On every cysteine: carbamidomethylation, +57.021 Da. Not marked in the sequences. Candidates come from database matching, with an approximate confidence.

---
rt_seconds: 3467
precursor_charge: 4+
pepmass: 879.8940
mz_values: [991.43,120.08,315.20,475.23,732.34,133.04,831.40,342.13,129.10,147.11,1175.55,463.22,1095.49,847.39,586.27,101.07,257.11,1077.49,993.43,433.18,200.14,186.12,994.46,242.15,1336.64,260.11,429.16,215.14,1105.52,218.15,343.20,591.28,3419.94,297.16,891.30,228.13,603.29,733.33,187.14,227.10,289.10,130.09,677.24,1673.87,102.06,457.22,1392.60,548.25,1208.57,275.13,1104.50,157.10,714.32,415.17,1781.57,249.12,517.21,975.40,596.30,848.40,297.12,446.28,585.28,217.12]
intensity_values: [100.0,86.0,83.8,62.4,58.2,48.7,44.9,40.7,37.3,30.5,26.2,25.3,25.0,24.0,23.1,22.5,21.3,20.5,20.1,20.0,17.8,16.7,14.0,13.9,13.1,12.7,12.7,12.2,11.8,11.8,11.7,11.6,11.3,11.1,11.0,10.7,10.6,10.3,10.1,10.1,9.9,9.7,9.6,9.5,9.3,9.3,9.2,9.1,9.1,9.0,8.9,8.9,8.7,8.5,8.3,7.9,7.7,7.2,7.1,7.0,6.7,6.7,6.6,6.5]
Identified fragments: y1 +K (147.11), y2 +A (218.15), y3 +P (315.20), y4 +C (475.23), y5 +Q (603.29), y6 +E (732.34), y7 +V (831.40), y8 +C (991.43), y9 +L (1104.50), y10 +A (1175.55), y12 +GC (1392.60), b2 +GK (186.12), b5 +EFE (591.28), b8 +NAA (847.39), b9 +F (994.46), b10 +T (1095.49), b10 2+ (548.25), b11 +I (1208.57), b12 +Q (1336.64), y1-H2O (129.10), y1-NH3 (130.09), y2-H2O (200.14), y4-H2O (457.22), y5-NH3 (586.27), y6-H2O (714.32), b3-H2O (297.16), b10-H2O (1077.49), b11-NH3 2+ (596.30), internal-TI-CO (187.14), internal-TI (215.14), internal-PE (227.10), internal-QV (228.13), internal-IQ (242.15), internal-FT (249.12), internal-CV (260.11), internal-QC (289.10), internal-PED (342.13), internal-SPED (429.16), internal-CVEQ (517.21), immonium Q (101.07), immonium E (102.06), immonium F (120.08), immonium C(cam) (133.04)
Leading candidate: GKEFENAAFTIQVSPEDCTGCALCVEQCPAK (confidence 99%)
Modifications: only the fixed ones; Calculated mass: 3515.5466 Da; Precursor error: +0.1 ppm; Matched intensity: 81%; Cleavages seen: 18 of 30; Measured neutral mass: 3515.547 Da; Residues whose order the peaks leave open: G1-K2, E3-E5, N6-A8, V13-T19, G20-C21

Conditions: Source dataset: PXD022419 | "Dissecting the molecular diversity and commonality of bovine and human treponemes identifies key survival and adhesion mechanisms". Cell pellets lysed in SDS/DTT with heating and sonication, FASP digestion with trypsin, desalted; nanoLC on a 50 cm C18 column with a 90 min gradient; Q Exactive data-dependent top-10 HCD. Recorded for this sample: material: cell pellet. The digestion used trypsin. Data acquired on Q Exactive.